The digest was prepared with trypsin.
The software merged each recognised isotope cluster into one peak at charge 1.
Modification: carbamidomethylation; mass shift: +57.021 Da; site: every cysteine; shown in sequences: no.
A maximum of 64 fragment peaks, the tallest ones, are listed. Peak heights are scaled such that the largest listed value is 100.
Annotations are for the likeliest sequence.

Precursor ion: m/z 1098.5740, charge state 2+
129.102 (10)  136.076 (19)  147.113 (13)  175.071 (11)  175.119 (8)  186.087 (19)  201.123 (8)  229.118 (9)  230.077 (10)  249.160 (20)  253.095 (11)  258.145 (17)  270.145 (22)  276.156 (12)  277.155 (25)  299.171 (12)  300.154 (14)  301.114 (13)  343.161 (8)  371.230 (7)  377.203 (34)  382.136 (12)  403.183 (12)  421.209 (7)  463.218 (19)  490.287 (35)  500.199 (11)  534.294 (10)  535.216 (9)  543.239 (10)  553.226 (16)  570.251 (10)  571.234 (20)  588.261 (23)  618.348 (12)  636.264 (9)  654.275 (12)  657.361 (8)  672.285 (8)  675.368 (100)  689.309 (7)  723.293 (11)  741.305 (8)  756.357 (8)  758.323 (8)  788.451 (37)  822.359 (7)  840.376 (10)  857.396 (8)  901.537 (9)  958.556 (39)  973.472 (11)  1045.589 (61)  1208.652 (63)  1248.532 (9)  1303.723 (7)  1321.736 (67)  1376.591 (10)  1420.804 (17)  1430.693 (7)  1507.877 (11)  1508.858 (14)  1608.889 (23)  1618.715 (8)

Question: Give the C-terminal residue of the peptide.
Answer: That is lysine (K).

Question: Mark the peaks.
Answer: y1 +K at 147.11; y2 +E at 276.16; y3 +T at 377.20; y4 +L at 490.29; y5 +Q at 618.35; y6 +G at 675.37; y7 +I at 788.45; y8 +L at 901.54; y9 +G at 958.56; y10 +S at 1045.59; y11 +Y at 1208.65; y12 +L at 1321.74; y13 +V at 1420.80; y15 +TS at 1608.89; b2 +SS at 175.07; b4 +LD at 403.18; b6 +NA at 588.26; b7 +T at 689.31; y1-H2O at 129.10; y2-H2O at 258.15; y6-H2O at 657.36; y12-H2O at 1303.72; b3-H2O at 270.15; b5-NH3 at 500.20; b6-H2O at 570.25; b6-NH3 at 571.23; b7-NH3 at 672.29; b9-H2O at 857.40; internal NA at 186.09; internal SL at 201.12; internal LD at 229.12; internal DN at 230.08; internal LY-CO at 249.16; internal LY at 277.16; internal IGQ at 299.17; internal DNA at 301.11; internal LDN at 343.16; internal SGLI at 371.23; internal LYSG at 421.21; immonium Y at 136.08

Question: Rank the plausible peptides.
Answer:
1) SSLDNATSVLYSGLIGQLTEK (confidence 99%)

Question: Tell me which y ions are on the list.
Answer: y1, y2, y3, y4, y5, y6, y7, y8, y9, y10, y11, y12, y13 and y15.